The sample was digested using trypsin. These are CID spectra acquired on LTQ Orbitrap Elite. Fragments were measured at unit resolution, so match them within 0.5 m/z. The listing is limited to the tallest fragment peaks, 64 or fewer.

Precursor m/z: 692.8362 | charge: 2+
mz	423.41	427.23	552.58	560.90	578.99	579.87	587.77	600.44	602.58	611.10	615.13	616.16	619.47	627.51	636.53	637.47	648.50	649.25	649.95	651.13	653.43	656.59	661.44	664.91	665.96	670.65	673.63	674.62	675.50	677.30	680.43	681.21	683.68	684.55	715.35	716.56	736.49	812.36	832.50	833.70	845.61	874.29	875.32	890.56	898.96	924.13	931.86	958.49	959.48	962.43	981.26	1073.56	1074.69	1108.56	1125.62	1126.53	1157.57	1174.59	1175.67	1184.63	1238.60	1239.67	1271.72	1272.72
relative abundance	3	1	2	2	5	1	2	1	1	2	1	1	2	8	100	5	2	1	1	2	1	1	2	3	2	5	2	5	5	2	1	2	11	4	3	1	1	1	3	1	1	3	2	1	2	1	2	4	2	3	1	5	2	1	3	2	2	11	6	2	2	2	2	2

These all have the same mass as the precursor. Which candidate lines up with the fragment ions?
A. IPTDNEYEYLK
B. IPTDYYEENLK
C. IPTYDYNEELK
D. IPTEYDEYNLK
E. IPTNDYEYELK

Answer: A
Ion matches (b and y): 15 for A, 9 for B, 7 for C, 8 for D and 11 for E.

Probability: 0.99
Peak labels: 636.53 = y10++; 683.68 = p-H2O++; 1174.59 = y9; 1175.67 = y9 13C; 1073.56 = y8; 958.49 = y7; 715.35 = y5; 423.41 = y3; 1125.62 = b9; 962.43 = b8; 1238.60 = b10; 1271.72 = y10; 1272.72 = y10 13C; 552.58 = y4; 959.48 = y7 13C; 1074.69 = y8 13C; 1126.53 = b9 13C; 1239.67 = b10 13C